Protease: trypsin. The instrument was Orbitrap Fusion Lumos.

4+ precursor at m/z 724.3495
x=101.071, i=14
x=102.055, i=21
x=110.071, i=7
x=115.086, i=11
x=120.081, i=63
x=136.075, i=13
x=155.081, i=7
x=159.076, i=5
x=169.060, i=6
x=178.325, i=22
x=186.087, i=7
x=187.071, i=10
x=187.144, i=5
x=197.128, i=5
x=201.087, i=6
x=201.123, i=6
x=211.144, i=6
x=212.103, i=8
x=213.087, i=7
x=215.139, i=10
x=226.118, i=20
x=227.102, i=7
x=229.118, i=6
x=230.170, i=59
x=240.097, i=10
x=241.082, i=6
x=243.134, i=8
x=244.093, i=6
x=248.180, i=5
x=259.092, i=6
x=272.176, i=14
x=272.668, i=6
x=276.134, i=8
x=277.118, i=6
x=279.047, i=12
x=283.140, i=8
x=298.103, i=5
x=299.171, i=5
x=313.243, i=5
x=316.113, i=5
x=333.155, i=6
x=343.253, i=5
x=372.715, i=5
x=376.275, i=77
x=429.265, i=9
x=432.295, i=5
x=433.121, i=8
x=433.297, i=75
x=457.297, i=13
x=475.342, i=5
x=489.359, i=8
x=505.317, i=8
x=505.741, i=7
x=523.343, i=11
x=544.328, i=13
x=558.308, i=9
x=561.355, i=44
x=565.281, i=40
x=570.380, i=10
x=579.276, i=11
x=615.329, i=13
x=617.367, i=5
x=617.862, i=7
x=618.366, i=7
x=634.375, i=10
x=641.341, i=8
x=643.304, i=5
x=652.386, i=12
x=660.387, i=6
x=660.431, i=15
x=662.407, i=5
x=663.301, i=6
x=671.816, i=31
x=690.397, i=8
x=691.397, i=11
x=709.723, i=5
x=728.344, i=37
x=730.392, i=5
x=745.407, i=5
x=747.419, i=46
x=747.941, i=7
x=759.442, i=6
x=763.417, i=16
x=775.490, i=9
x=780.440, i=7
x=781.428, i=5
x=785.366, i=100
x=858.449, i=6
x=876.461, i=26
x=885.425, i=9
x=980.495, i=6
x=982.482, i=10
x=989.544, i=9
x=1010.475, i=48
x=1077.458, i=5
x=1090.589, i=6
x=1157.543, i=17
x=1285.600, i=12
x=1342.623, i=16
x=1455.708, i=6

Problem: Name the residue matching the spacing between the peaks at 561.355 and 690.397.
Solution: The peaks are 129.042 apart, matching glutamate (E) with residue mass 129.043.

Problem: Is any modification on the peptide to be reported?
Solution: Yep: a TMT 6/10/11-plex tag on the N-terminus, methylthio (MMTS) blocking on C12 and a TMT 6/10/11-plex tag on K22.

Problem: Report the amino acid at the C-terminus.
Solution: Lysine (K).

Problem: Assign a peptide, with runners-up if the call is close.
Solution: (+229.16)-GYDYGPQFQGIC(+45.99)EATLEGEQGK(+229.16)
Est. probability: 0.99

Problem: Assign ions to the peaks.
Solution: 101.071 is imm(Q) | 102.055 is imm(E) | 120.081 is imm(F) | 136.075 is imm(Y) | 155.081 is int. GP | 159.076 is int. EG-CO | 169.060 is int. EG-H2O | 186.087 is int. QG | 187.071 is int. EG | 187.144 is int. TL-CO | 197.128 is int. TL-H2O | 201.087 is int. EA | 215.139 is int. TL | 226.118 is int. PQ | 230.170 is cleaved tag | 243.134 is int. LE | 272.668 is y3-NH3(2+) | 276.134 is int. QF | 279.047 is int. C(+45.99)E | 283.140 is int. GPQ | 298.103 is int. EGE-H2O | 299.171 is int. QGI | 316.113 is int. EGE | 333.155 is int. FQG | 376.275 is y1 | 433.297 is y2 | 544.328 is y3-NH3 | 561.355 is y3 | 565.281 is b3 | 690.397 is y4 | 728.344 is b4 | 730.392 is y5-NH3 | 747.419 is y5 | 785.366 is b5 | 858.449 is y6-H2O | 876.461 is y6 | 982.482 is a7 | 989.544 is y7 | 1010.475 is b7 | 1090.589 is y8 | 1157.543 is b8 | 1285.600 is b9 | 1342.623 is b10 | 1455.708 is b11

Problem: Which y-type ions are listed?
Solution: y1, y2, y3, y4, y5, y6, y7 and y8.

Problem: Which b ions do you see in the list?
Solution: b3, b4, b5, b7, b8, b9, b10 and b11.

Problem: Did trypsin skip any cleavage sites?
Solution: The peptide contains none.

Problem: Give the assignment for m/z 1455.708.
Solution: The ion b11 accounts for m/z 1455.708: the first 11 residues (GYDYGPQFQGI), charge 1+.